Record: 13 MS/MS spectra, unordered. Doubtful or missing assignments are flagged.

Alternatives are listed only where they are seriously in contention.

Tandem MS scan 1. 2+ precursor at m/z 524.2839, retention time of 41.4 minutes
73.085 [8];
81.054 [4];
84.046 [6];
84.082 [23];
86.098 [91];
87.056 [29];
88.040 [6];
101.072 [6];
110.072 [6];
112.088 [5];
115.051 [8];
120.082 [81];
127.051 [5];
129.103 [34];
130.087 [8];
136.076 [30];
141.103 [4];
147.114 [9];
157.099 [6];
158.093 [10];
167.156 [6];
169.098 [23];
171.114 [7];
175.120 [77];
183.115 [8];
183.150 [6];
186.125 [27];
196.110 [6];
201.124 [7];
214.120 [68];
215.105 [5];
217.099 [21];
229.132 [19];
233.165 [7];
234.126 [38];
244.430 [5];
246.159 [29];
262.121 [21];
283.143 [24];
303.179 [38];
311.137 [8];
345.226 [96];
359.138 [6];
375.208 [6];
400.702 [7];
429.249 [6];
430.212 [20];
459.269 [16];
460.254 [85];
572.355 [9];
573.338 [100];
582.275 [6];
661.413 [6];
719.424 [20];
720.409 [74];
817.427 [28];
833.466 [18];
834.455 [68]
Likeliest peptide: GGVNFLN(deam)VAR
ID confidence: 98%
Mods: deamidation on N7; Precursor error: +2.2 ppm; Residues the ladder does not order: none
Peak annotations:
| m/z | ion |
|---|---|
| 86.098 | immonium L/I |
| 87.056 | a2 |
| 112.088 | immonium R-17 |
| 115.051 | b2 |
| 120.082 | immonium F |
| 129.103 | internal-GV-28 |
| 157.099 | internal-GV |
| 158.093 | y1-17 |
| 171.114 | internal-VA |
| 175.120 | y1 |
| 186.125 | a3 |
| 196.110 | b3-18 |
| 214.120 | b3 |
| 215.105 | internal-N(deam)V |
| 229.132 | y2-17 |
| 234.126 | internal-NF-28 |
| 246.159 | y2 |
| 262.121 | internal-NF |
| 311.137 | b4-17 |
| 345.226 | y3 |
| 375.208 | internal-NFL |
| 460.254 | y4 |
| 573.338 | y5 |
| 720.409 | y6 |
| 817.427 | y7-17 |
| 834.455 | y7 |

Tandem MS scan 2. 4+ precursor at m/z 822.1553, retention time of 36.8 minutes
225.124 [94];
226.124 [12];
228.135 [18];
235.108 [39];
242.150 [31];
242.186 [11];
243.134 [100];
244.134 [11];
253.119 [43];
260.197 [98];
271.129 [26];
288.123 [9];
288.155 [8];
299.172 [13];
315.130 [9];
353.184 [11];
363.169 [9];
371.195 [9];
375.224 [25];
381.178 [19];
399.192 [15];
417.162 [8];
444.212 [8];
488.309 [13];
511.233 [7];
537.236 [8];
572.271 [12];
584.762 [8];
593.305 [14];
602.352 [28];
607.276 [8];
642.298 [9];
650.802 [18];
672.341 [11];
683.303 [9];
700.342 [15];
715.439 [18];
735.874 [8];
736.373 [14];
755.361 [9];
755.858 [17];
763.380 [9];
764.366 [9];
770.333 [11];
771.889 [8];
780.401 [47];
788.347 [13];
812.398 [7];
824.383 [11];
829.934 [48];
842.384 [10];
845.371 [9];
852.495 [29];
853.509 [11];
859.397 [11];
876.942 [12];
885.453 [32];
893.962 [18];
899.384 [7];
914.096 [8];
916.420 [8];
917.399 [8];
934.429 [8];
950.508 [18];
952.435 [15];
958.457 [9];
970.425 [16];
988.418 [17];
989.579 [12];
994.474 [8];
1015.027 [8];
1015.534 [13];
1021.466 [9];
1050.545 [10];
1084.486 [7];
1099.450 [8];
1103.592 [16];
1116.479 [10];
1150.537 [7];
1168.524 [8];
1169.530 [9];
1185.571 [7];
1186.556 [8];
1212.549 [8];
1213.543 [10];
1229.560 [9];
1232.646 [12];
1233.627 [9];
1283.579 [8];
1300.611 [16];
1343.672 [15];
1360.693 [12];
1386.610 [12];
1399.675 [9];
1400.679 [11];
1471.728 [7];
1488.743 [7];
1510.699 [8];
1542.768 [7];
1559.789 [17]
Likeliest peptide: (ac)-EVQADKEQSEAELQVAQQENHHLNLDLK
ID confidence: 65%
Peak annotations:
| m/z | ion |
|---|---|
| 228.135 | internal-VQ |
| 242.150 | internal-LQ |
| 242.186 | y2-18 |
| 243.134 | a2 |
| 253.119 | b2-18 |
| 260.197 | y2 |
| 271.129 | b2 |
| 299.172 | internal-VQA |
| 315.130 | internal-QAD |
| 371.195 | a3 |
| 375.224 | y3 |
| 381.178 | b3-18 |
| 399.192 | b3 |
| 417.162 | internal-SEAE |
| 444.212 | internal-ADKE |
| 488.309 | y4 |
| 584.762 | b10-18^2 |
| 602.352 | y5 |
| 672.341 | y11-17^2 |
| 715.439 | y6 |
| 735.874 | y12-18^2 |
| 736.373 | y12-17^2 |
| 771.889 | y13-17^2 |
| 780.401 | y13^2 |
| 824.383 | b7-18 |
| 829.934 | y14^2 |
| 842.384 | b7 |
| 852.495 | y7 |
| 885.453 | y15-17^2 |
| 893.962 | y15^2 |
| 950.508 | y16^2 |
| 952.435 | b8-18 |
| 1015.027 | y17^2 |
| 1015.534 | y17^2 isotope |
| 1050.545 | y18^2 |
| 1103.592 | y9 |
| 1168.524 | b10-18 |
| 1169.530 | b10-18 isotope |
| 1232.646 | y10 |
| 1343.672 | y11-17 |
| 1360.693 | y11 |
| 1386.610 | b12 |
| 1399.675 | b24^2 |
| 1471.728 | y12-17 |
| 1488.743 | y12 |
| 1542.768 | y13-17 |
| 1559.789 | y13 |

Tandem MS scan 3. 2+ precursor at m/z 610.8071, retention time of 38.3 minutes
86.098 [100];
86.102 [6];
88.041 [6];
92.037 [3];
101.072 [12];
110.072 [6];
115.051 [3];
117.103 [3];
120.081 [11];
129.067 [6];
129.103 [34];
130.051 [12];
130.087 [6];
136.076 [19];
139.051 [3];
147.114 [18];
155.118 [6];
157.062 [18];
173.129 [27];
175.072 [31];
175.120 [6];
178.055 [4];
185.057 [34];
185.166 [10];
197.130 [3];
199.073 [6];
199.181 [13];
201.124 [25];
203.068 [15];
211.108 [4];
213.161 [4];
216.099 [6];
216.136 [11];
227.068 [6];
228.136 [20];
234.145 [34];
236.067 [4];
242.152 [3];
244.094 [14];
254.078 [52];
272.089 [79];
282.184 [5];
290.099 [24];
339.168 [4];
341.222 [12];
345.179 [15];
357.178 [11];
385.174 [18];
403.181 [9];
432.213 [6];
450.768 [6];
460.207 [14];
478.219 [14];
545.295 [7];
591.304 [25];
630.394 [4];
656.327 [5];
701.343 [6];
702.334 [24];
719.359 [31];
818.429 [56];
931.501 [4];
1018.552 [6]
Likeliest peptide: DSSLVQLS(fo)ESK
ID confidence: 90%
Mods: formylation on S8; Precursor error: +5.3 ppm; Residues the ladder does not order: D1-S2, S8-E9
Peak annotations:
| m/z | ion |
|---|---|
| 86.098 | immonium L/I |
| 88.041 | a1 |
| 101.072 | immonium Q |
| 129.103 | y1-18 |
| 130.087 | y1-17 |
| 147.114 | y1 |
| 173.129 | internal-SL-28 |
| 175.072 | a2 |
| 185.057 | b2-18 |
| 185.166 | internal-LV-28 |
| 201.124 | internal-SL |
| 203.068 | b2 |
| 213.161 | internal-LV |
| 216.136 | y2-18 |
| 228.136 | internal-VQ |
| 234.145 | y2 |
| 242.152 | internal-QL |
| 272.089 | b3-18 |
| 290.099 | b3 |
| 339.168 | internal-QLS(fo)-18 |
| 341.222 | internal-LVQ |
| 345.179 | y3-18 |
| 357.178 | internal-QLS(fo) |
| 385.174 | b4-18 |
| 403.181 | b4 |
| 460.207 | y4-18 |
| 478.219 | y4 |
| 591.304 | y5 |
| 701.343 | y6-18 |
| 702.334 | y6-17 |
| 719.359 | y6 |
| 818.429 | y7 |
| 931.501 | y8 |
| 1018.552 | y9 |

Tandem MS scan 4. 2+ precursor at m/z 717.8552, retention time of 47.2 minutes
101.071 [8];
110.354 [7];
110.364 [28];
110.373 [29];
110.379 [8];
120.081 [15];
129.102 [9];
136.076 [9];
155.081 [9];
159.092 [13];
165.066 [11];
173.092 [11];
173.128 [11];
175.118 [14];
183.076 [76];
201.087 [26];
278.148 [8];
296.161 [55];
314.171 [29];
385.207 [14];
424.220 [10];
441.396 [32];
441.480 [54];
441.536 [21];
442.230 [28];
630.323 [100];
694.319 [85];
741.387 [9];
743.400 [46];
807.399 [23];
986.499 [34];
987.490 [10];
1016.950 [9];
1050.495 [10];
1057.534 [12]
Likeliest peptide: (ac)-ASLAGWLPSSM(ox)TR
ID confidence: 85%
Mods: acetylation on the N-terminus and oxidation on M11; Precursor error: -1.0 ppm; Residues the ladder does not order: A1-S2, P8-T12
Peak annotations:
| m/z | ion |
|---|---|
| 159.092 | immonium W |
| 173.092 | a2 |
| 175.118 | y1 |
| 183.076 | b2-18 |
| 201.087 | b2 |
| 296.161 | b3-18 |
| 314.171 | b3 |
| 385.207 | b4 |
| 424.220 | b5-18 |
| 442.230 | b5 |
| 630.323 | y6-64 |
| 694.319 | y6 |
| 741.387 | b7 |
| 743.400 | y7-64 |
| 807.399 | y7 |
| 986.499 | y9-64 |
| 1050.495 | y9 |
| 1057.534 | y10-64 |

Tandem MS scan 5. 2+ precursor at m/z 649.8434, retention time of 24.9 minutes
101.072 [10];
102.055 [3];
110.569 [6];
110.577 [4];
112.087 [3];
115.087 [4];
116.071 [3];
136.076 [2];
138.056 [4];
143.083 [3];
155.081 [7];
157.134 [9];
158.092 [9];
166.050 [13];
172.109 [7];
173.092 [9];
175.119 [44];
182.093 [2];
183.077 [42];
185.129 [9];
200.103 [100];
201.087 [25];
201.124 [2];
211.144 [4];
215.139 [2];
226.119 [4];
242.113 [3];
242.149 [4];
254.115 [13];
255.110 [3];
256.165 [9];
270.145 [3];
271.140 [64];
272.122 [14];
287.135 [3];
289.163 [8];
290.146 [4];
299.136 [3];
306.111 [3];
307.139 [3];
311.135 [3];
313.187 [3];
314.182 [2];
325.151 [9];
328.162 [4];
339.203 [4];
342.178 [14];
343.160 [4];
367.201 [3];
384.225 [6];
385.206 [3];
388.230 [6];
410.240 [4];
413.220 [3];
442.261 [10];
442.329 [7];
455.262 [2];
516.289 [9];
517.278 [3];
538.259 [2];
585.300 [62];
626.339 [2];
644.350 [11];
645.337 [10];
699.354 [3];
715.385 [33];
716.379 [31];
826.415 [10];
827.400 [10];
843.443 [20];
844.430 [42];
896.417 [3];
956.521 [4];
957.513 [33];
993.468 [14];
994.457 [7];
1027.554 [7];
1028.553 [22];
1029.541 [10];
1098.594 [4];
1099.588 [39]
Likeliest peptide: AQAALQ(deam)AQQVNR
ID confidence: 85%
Lower-ranked matches: AQAALQAQ(deam)QVNR (5%)
The peaks do not settle the modification site.
Mods: deamidation on Q6; Precursor error: -1.2 ppm; Residues the ladder does not order: A1-Q2
Peak annotations (top candidate):
| m/z | ion |
|---|---|
| 101.072 | immonium Q |
| 112.087 | immonium R-17 |
| 115.087 | internal-AA-28 |
| 143.083 | internal-AA |
| 157.134 | internal-AL-28 |
| 158.092 | y1-17 |
| 172.109 | a2 |
| 173.092 | internal-Q(deam)A-28 |
| 175.119 | y1 |
| 182.093 | b2-18 |
| 183.077 | b2-17 |
| 185.129 | internal-AL |
| 200.103 | b2 |
| 201.087 | internal-Q(deam)A |
| 254.115 | b3-17 |
| 256.165 | internal-AAL |
| 271.140 | b3 |
| 289.163 | y2 |
| 314.182 | a4 |
| 325.151 | b4-17 |
| 328.162 | internal-AQQ |
| 342.178 | b4 |
| 384.225 | internal-QAAL |
| 385.206 | internal-AALQ(deam) |
| 388.230 | y3 |
| 455.262 | b5 |
| 516.289 | y4 |
| 644.350 | y5 |
| 715.385 | y6 |
| 827.400 | y7-17 |
| 844.430 | y7 |
| 957.513 | y8 |
| 1028.553 | y9 |
| 1099.588 | y10 |

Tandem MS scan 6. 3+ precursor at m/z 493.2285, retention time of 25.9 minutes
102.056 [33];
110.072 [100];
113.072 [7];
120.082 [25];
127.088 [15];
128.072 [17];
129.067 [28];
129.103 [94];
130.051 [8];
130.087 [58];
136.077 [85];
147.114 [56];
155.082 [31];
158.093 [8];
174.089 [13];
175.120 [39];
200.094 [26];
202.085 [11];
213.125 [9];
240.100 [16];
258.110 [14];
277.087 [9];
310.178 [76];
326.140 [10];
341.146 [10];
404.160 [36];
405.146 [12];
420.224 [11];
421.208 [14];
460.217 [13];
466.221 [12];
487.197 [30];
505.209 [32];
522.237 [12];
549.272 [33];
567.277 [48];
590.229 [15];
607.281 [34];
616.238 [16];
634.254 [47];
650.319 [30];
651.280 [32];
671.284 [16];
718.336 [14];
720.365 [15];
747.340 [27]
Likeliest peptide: (+26)-QEHTELM(ox)EQYK
ID confidence: 40%
Peak annotations:
| m/z | ion |
|---|---|
| 102.056 | immonium E |
| 110.072 | immonium H |
| 127.088 | a1 |
| 129.103 | y1-18 |
| 130.087 | y1-17 |
| 136.077 | immonium Y |
| 147.114 | y1 |
| 155.082 | b1 |
| 240.100 | internal-EQ-18 |
| 258.110 | internal-EQ |
| 277.087 | internal-M(ox)E |
| 310.178 | y2 |
| 326.140 | b5^2 |
| 404.160 | b3-17 |
| 405.146 | internal-M(ox)EQ |
| 420.224 | y3-18 |
| 421.208 | y3-17 |
| 505.209 | b4-17 |
| 522.237 | b4 |
| 549.272 | y4-18 |
| 567.277 | y4 |
| 634.254 | b5-17 |
| 650.319 | y5-64 |
| 651.280 | b5 |
| 747.340 | b6-17 |

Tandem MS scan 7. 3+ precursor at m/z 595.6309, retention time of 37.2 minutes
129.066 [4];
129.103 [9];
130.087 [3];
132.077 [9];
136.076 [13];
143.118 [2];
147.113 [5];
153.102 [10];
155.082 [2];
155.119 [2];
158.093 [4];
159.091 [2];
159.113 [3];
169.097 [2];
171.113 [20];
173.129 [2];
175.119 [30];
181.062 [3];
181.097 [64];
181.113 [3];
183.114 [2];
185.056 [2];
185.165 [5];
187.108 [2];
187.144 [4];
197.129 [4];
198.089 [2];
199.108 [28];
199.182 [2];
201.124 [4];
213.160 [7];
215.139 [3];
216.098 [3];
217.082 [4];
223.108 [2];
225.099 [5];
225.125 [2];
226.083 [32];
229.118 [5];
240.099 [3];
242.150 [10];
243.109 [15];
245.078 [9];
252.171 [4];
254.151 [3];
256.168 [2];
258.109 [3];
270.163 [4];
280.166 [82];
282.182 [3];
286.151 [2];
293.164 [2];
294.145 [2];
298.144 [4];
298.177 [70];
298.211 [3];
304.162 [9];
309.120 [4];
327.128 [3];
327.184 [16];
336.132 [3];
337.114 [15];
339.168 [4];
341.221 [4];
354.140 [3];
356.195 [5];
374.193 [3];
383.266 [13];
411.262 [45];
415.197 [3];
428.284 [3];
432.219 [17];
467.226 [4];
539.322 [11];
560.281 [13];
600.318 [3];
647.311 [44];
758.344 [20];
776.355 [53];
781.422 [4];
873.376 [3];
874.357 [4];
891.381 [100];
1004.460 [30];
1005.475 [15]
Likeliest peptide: (+26)-ATVLQNQLDESQQER
ID confidence: 90%
Mods: an acetaldehyde adduct on the N-terminus; Precursor error: +0.5 ppm; Residues the ladder does not order: A1-T2, N6-Q7
Peak annotations:
| m/z | ion |
|---|---|
| 158.093 | y1-17 |
| 171.113 | a2 |
| 173.129 | internal-TV-28 |
| 175.119 | y1 |
| 181.097 | b2-18 |
| 183.114 | internal-TV-18 |
| 185.165 | internal-VL-28 |
| 198.089 | internal-SQ-18 |
| 199.108 | b2 |
| 201.124 | internal-TV |
| 213.160 | internal-VL |
| 216.098 | internal-SQ |
| 217.082 | internal-ES |
| 229.118 | internal-LD |
| 240.099 | internal-QE-18 |
| 242.150 | internal-LQ |
| 243.109 | internal-QN |
| 245.078 | internal-DE |
| 258.109 | internal-QE |
| 280.166 | b3-18 |
| 286.151 | y2-18 |
| 298.177 | b3 |
| 304.162 | y2 |
| 341.221 | internal-VLQ |
| 356.195 | internal-LQN |
| 383.266 | a4 |
| 411.262 | b4 |
| 415.197 | y3-17 |
| 432.219 | y3 |
| 539.322 | b5 |
| 560.281 | y4 |
| 647.311 | y5 |
| 758.344 | y6-18 |
| 776.355 | y6 |
| 781.422 | b7 |
| 873.376 | y7-18 |
| 874.357 | y7-17 |
| 891.381 | y7 |
| 1004.460 | y8 |

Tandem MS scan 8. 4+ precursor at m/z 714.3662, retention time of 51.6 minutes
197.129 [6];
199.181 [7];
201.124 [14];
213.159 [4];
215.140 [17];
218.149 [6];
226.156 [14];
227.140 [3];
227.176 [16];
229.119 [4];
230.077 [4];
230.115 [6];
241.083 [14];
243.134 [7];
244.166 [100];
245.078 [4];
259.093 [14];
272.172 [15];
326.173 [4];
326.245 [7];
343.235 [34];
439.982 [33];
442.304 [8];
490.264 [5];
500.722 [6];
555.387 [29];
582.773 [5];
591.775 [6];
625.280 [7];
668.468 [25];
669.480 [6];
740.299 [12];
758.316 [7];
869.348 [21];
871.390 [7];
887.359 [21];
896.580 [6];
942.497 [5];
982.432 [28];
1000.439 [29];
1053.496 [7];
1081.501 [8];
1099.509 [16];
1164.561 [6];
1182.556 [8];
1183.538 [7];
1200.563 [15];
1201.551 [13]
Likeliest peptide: EP(ox)RPM(ox)DELVTLEEADGGSDILLVVPK
ID confidence: 20%
Lower-ranked matches: EPRP(ox)M(ox)DELVTLEEADGGSDILLVVPK (20%)
The peaks do not settle the modification site.
Peak annotations (top candidate):
| m/z | ion |
|---|---|
| 197.129 | internal-VP |
| 199.181 | internal-IL-28 |
| 201.124 | internal-VT |
| 213.159 | internal-LV |
| 215.140 | internal-TL |
| 226.156 | y2-18 |
| 227.140 | y2-17 |
| 227.176 | internal-IL |
| 229.119 | internal-DI |
| 230.077 | internal-DGG |
| 241.083 | internal-EE-18 |
| 243.134 | internal-EL |
| 244.166 | y2 |
| 245.078 | internal-DE |
| 259.093 | internal-EE |
| 326.245 | internal-LLV |
| 343.235 | y3 |
| 442.304 | y4 |
| 500.722 | b8^2 |
| 555.387 | y5 |
| 591.775 | b10-18^2 |
| 625.280 | b5-18 |
| 668.468 | y6 |
| 740.299 | b6-18 |
| 758.316 | b6 |
| 869.348 | b7-18 |
| 887.359 | b7 |
| 896.580 | y8 |
| 982.432 | b8-18 |
| 1000.439 | b8 |
| 1081.501 | b9-18 |
| 1099.509 | b9 |
| 1182.556 | b10-18 |
| 1183.538 | b10-17 |
| 1200.563 | b10 |

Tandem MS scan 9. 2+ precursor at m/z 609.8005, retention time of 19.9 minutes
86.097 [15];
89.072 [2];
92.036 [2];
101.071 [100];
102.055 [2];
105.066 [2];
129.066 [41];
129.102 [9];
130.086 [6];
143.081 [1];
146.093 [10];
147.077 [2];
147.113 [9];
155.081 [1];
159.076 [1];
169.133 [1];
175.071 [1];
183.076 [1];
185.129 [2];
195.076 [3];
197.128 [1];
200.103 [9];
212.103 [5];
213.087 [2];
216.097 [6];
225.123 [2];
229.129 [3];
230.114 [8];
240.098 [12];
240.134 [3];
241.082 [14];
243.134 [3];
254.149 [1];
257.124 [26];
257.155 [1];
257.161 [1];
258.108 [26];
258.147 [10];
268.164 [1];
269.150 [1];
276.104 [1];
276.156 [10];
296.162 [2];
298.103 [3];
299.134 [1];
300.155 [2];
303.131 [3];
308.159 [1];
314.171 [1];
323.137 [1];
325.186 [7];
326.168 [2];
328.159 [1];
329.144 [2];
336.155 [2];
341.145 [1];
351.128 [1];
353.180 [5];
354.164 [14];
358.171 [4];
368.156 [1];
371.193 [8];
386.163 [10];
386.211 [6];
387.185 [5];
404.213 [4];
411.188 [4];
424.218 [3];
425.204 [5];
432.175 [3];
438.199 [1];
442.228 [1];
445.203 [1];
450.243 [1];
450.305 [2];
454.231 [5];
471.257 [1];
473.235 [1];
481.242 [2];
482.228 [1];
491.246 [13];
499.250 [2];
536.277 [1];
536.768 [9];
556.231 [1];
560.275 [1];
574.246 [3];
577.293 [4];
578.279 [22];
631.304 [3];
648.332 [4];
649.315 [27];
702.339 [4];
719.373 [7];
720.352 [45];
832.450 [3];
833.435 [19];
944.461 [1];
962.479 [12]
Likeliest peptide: GAQELAASSQQ(deam)K
ID confidence: 90%
Lower-ranked matches: GAQELAASSQ(deam)QK (5%)
The peaks do not settle the modification site.
Mods: deamidation on Q11; Precursor error: -1.9 ppm; Residues the ladder does not order: G1-A2
Peak annotations (top candidate):
| m/z | ion |
|---|---|
| 86.097 | immonium L/I |
| 101.071 | a2 |
| 102.055 | immonium E |
| 129.066 | b2 |
| 129.102 | y1-18 |
| 130.086 | y1-17 |
| 143.081 | internal-AA |
| 147.077 | internal-SS-28 |
| 147.113 | y1 |
| 159.076 | internal-AS |
| 175.071 | internal-SS |
| 185.129 | internal-LA |
| 200.103 | internal-AQ |
| 212.103 | internal-AAS-18 |
| 216.097 | internal-SQ |
| 225.123 | internal-EL-18 |
| 229.129 | a3 |
| 230.114 | internal-AAS |
| 240.098 | b3-17 |
| 243.134 | internal-EL |
| 257.124 | b3 |
| 258.108 | internal-QE |
| 258.147 | y2-18 |
| 276.156 | y2 |
| 296.162 | internal-ELA-18 |
| 303.131 | internal-SSQ |
| 314.171 | internal-ELA |
| 329.144 | internal-AQE |
| 353.180 | internal-QEL-18 |
| 358.171 | a4 |
| 368.156 | b4-18 |
| 371.193 | internal-QEL |
| 386.163 | b4 |
| 387.185 | y3-17 |
| 404.213 | y3 |
| 432.175 | internal-SSQQ(deam) |
| 442.228 | internal-AQEL |
| 471.257 | a5 |
| 473.235 | y4-18 |
| 481.242 | b5-18 |
| 482.228 | b5-17 |
| 491.246 | y4 |
| 499.250 | b5 |
| 536.768 | y10-18^2 |
| 578.279 | y5 |
| 631.304 | y6-18 |
| 649.315 | y6 |
| 702.339 | y7-18 |
| 720.352 | y7 |
| 833.435 | y8 |
| 944.461 | y9-18 |
| 962.479 | y9 |

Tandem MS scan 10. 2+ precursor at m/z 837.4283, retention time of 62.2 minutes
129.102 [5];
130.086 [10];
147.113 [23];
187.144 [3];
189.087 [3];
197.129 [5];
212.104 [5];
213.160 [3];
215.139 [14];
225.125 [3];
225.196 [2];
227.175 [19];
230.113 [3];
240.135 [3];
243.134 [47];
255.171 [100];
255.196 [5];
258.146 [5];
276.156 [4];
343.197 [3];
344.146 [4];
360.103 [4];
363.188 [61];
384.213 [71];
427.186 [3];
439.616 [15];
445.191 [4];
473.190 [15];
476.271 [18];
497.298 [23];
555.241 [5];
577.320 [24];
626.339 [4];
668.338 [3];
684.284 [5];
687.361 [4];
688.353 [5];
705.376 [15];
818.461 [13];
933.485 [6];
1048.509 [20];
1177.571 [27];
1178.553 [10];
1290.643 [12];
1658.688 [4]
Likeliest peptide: (fo)-ILELEDDIQTISEK
ID confidence: 85%
Mods: formylation on the N-terminus; Precursor error: +0.8 ppm; Residues the ladder does not order: I1-L2
Peak annotations:
| m/z | ion |
|---|---|
| 129.102 | y1-18 |
| 130.086 | y1-17 |
| 147.113 | y1 |
| 187.144 | internal-TI-28 |
| 197.129 | internal-TI-18 |
| 212.104 | internal-QT-18 |
| 215.139 | internal-TI |
| 225.125 | internal-LE-18 |
| 227.175 | a2 |
| 230.113 | internal-QT |
| 243.134 | internal-LE |
| 255.171 | b2 |
| 258.146 | y2-18 |
| 276.156 | y2 |
| 343.197 | internal-IQT |
| 344.146 | internal-DDI |
| 360.103 | internal-EDD |
| 363.188 | y3 |
| 384.213 | b3 |
| 473.190 | internal-LEDD |
| 476.271 | y4 |
| 497.298 | b4 |
| 577.320 | y5 |
| 626.339 | b5 |
| 687.361 | y6-18 |
| 688.353 | y6-17 |
| 705.376 | y6 |
| 818.461 | y7 |
| 933.485 | y8 |
| 1048.509 | y9 |
| 1177.571 | y10 |
| 1290.643 | y11 |

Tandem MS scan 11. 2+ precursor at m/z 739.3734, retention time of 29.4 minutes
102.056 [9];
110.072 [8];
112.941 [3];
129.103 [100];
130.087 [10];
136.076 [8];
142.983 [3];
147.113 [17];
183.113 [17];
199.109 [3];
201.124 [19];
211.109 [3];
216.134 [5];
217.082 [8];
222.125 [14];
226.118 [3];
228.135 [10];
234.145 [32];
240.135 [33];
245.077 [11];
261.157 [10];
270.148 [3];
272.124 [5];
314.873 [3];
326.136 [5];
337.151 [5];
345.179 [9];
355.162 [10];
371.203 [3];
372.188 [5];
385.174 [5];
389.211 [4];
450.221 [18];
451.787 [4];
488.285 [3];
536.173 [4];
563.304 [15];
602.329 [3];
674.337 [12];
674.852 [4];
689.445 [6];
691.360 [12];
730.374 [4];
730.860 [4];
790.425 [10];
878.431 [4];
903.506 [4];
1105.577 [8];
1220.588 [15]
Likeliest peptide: EKDS(fo)SLVQLSESK
ID confidence: 45%
Lower-ranked matches: EKDSS(fo)LVQLSESK (45%)
The peaks do not settle the modification site.
Peak annotations (top candidate):
| m/z | ion |
|---|---|
| 102.056 | a1 |
| 129.103 | y1-18 |
| 130.087 | y1-17 |
| 147.113 | y1 |
| 183.113 | internal-SL-18 |
| 201.124 | internal-SL |
| 216.134 | y2-18 |
| 217.082 | internal-SE |
| 228.135 | internal-VQ |
| 234.145 | y2 |
| 240.135 | b2-18 |
| 345.179 | a3 |
| 355.162 | b3-18 |
| 450.221 | y4 |
| 563.304 | y5 |
| 674.337 | y6-17 |
| 674.852 | y12^2 |
| 691.360 | y6 |
| 730.374 | precursor-18^2 |
| 730.860 | precursor-17^2 |
| 790.425 | y7 |
| 903.506 | y8 |
| 1105.577 | y10 |
| 1220.588 | y11 |

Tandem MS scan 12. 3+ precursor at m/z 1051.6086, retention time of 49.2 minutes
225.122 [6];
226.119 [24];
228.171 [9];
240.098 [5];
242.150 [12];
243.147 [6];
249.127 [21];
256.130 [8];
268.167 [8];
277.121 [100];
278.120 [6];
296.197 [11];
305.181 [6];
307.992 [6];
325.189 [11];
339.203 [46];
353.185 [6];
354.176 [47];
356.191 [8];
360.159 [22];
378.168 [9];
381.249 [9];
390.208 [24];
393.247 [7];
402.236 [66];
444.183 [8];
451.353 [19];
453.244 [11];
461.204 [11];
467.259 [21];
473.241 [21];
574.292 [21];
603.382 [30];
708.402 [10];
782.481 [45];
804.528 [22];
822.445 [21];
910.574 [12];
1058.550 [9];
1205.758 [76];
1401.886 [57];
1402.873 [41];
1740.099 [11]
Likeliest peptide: IM(diox)LTTPQQIQLNPLQPVPVVKPAVLPGTK
ID confidence: 40%
Peak annotations:
| m/z | ion |
|---|---|
| 226.119 | internal-PQ |
| 228.171 | internal-VK |
| 242.150 | internal-QI |
| 249.127 | a2 |
| 256.130 | internal-PGT |
| 268.167 | internal-PAV |
| 277.121 | b2 |
| 296.197 | internal-VPV |
| 305.181 | y3 |
| 325.189 | internal-LNP |
| 339.203 | internal-PLQ |
| 354.176 | internal-PQQ |
| 356.191 | internal-QLN |
| 360.159 | internal-M(diox)LT-18 |
| 378.168 | internal-M(diox)LT |
| 381.249 | internal-PAVL |
| 390.208 | b3 |
| 393.247 | internal-PVPV |
| 402.236 | y4 |
| 453.244 | internal-QLNP |
| 467.259 | internal-PQQI |
| 473.241 | b4-18 |
| 574.292 | b5-18 |
| 603.382 | y12^2 |
| 708.402 | internal-PQQIQL |
| 782.481 | y8 |
| 910.574 | y9 |
| 1058.550 | b9 |
| 1205.758 | y12 |
| 1401.886 | y14 |
| 1740.099 | y17 |

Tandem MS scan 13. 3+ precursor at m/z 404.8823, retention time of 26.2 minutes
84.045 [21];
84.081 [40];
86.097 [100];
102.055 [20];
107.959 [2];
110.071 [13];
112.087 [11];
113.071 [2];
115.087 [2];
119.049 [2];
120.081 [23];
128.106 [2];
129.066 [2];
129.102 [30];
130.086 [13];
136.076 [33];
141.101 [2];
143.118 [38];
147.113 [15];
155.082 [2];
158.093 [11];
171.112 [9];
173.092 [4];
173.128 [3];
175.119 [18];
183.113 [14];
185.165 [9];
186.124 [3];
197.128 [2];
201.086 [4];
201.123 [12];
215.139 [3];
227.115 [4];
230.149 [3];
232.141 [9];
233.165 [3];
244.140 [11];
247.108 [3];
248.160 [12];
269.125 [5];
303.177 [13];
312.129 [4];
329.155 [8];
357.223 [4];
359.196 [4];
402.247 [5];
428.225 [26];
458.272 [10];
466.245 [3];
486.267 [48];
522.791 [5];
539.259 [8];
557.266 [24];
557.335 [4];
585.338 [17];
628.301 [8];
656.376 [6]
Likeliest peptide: SRLEVAEVN(-nh3)GR
ID confidence: 75%
Peak annotations:
| m/z | ion |
|---|---|
| 84.045 | immonium E-18 |
| 86.097 | immonium L/I |
| 102.055 | immonium E |
| 112.087 | immonium R-17 |
| 143.118 | internal-VA-28 |
| 158.093 | y1-17 |
| 171.112 | internal-VA |
| 173.092 | internal-AE-28 |
| 175.119 | y1 |
| 201.086 | internal-AE |
| 227.115 | b2-17 |
| 232.141 | y2 |
| 244.140 | b2 |
| 312.129 | y3-17 |
| 329.155 | y3 |
| 357.223 | b3 |
| 428.225 | y4 |
| 458.272 | a4 |
| 486.267 | b4 |
| 539.259 | y5-18 |
| 557.266 | y5 |
| 585.338 | b5 |
| 628.301 | y6 |
| 656.376 | b6 |

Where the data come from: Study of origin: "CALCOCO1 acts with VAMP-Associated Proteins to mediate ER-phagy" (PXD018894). Sample source (organism): Homo sapiens. Experimental condition: strain: Flp-In T-REx HEK293; material: cell lysate; genotype: stable expression of EGFP-CALCOCO1; treatment: bait: EGFP-CALCOCO1; extract: GFP immunoprecipitate. Digestion protease: trypsin. MS2 spectra: HCD, acquired on Q Exactive.